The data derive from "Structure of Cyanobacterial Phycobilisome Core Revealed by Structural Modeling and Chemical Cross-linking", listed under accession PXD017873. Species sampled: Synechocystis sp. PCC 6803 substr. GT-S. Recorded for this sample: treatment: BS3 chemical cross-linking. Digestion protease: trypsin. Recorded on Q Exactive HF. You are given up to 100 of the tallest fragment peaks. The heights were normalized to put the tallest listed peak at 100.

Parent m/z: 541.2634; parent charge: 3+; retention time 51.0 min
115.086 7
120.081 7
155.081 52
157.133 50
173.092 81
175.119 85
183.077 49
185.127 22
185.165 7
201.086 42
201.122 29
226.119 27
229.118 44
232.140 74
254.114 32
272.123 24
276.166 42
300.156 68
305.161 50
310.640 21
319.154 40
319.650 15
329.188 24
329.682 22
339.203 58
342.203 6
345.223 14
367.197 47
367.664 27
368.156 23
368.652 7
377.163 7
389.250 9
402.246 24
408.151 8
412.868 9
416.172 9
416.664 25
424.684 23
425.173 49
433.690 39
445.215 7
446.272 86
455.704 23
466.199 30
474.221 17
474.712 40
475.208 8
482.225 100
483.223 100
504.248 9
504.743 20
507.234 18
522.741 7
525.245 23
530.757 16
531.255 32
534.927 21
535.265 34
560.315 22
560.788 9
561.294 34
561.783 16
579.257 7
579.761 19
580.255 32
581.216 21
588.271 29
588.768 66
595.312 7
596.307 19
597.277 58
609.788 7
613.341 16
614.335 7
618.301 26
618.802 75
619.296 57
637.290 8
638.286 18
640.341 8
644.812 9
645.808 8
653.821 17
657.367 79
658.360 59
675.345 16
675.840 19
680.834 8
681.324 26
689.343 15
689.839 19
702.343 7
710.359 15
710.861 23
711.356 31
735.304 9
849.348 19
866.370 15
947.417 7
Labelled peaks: 173.092: a2, 175.119: y1, 183.077: b2-H2O, 201.086: b2, 254.114: b3-H2O, 272.123: b3, 276.166: y2, 300.156: internal ALD, 329.188: y6²⁺, 342.203: internal LDI, 367.197: b4-H2O, 389.250: y3, 446.272: y4, 455.704: y8²⁺, 482.225: b5-H2O, 535.265: parent-H2O³⁺, 560.315: y5, 561.783: y10²⁺, 595.312: b6-H2O, 619.296: y11²⁺, 640.341: y6-NH3, 657.367: y6, 675.840: y12²⁺, 702.343: y13-H2O²⁺, 711.356: y13²⁺, 947.417: b9-H2O
Peptide candidates:
#1 EAALDIVNDPNGITR, carrying an aluminium ion in place of three protons (+23.958 Da) at an undetermined site (0.90)
Protein match: C-phycocyanin beta subunit (cpcB, Q54714); Position in protein: 136-150; Protein's organism: Synechocystis sp.